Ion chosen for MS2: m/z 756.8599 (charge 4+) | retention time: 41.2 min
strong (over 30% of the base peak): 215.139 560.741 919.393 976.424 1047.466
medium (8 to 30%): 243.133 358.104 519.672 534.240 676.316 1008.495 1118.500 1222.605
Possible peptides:
  EILSGFHNAGPVAGAGAASGAAAAGGDAAAEEEK: 0.60
  anything else: 0.40
What each peak is: y4 at 534.24 | y6 at 676.32 | y9 at 919.39 | y10 at 976.42 | y11 at 1047.47 | y12 at 1118.50 | b2 at 243.13 | b12 at 1222.61 | b10-H2O at 1008.50 | a2 at 215.14

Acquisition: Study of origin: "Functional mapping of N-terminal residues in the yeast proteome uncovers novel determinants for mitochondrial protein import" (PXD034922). The sample was taken from Saccharomyces cerevisiae. Experimental condition: strain: BY4741; material: cells; genotype: MAK3-protein A tagged; treatment: bait Mak3p (NatC); extract: IgG affinity purification of translating ribosomes (sel-TRAP). Cleavage enzyme: trypsin. Fragment spectra were generated by HCD and measured on Q Exactive.